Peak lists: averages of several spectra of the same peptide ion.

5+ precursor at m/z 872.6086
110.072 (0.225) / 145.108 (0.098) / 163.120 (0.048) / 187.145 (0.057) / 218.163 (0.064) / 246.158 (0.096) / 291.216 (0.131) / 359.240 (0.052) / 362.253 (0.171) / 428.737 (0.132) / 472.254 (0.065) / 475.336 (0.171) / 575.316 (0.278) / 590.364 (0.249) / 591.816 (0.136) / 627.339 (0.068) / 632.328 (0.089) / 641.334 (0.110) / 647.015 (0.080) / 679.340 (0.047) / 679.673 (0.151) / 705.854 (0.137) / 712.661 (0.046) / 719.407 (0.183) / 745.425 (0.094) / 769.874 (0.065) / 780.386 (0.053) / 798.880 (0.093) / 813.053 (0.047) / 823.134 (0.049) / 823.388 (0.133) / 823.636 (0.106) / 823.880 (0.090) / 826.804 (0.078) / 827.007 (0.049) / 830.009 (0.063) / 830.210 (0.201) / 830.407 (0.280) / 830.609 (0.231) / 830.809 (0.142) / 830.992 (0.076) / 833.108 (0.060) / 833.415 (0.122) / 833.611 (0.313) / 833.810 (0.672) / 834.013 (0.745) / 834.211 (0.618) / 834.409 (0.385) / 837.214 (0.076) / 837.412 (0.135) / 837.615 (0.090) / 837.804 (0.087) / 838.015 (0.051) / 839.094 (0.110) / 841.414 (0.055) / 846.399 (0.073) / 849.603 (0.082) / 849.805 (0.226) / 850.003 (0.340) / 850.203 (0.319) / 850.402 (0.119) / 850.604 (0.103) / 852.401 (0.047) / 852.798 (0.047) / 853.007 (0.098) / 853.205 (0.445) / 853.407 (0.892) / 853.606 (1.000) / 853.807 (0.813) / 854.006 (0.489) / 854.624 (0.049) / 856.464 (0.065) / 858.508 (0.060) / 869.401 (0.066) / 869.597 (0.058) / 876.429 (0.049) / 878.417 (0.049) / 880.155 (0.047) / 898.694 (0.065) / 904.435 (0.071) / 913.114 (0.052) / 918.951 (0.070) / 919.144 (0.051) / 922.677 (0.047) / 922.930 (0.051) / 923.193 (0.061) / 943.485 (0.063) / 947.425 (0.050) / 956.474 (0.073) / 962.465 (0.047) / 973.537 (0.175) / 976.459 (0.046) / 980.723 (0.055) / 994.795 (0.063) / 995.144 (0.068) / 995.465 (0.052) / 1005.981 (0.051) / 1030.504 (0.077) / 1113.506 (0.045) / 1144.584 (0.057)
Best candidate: [iTRAQ4plex]-TLTDGLLDGNHEQES[Phospho]APSTNGK[iTRAQ4plex]RSSDGS[Phospho]LSHEDLAK[iTRAQ4plex] (20%); alternatively [iTRAQ4plex]-TLTDGLLDGNHEQESAPSTNGK[iTRAQ4plex]RS[Phospho]SDGS[Phospho]LSHEDLAK[iTRAQ4plex] (15%); alternatively [iTRAQ4plex]-TLTDGLLDGNHEQESAPS[Phospho]TNGK[iTRAQ4plex]RSSDGS[Phospho]LSHEDLAK[iTRAQ4plex] (10%); alternatively [iTRAQ4plex]-TLTDGLLDGNHEQESAPSTNGK[iTRAQ4plex]RSS[Phospho]DGS[Phospho]LSHEDLAK[iTRAQ4plex] (10%); alternatively other (45%)
These differ only in where the modification sits.
Identified fragments (top candidate): 110.072 -> imm H, 145.108 -> intact tag, 218.163 -> a(1), 246.158 -> b(1), 291.216 -> y(1), 359.240 -> b(2), 362.253 -> y(2), 428.737 -> y(6)(2+), 472.254 -> y(7)(2+), 475.336 -> y(3), 575.316 -> b(4), 590.364 -> y(4), 591.816 -> y(10)-98(2+), 632.328 -> b(5), 641.334 -> b(11)(2+), 705.854 -> b(12)(2+), 719.407 -> y(5), 745.425 -> b(6), 769.874 -> b(13)(2+), 834.409 -> b(14)(2+), 853.007 -> prec-98(5+), 853.205 -> prec-98(5+) 13C, 853.407 -> prec-98(5+) 13C2, 853.606 -> prec-98(5+) 13C3, 856.464 -> y(6), 858.508 -> b(7), 904.435 -> b(16)-98(2+), 943.485 -> y(7), 973.537 -> b(8), 1144.584 -> b(10)

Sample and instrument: The biological source of the sample is Mus musculus. Fragmentation used: HCD.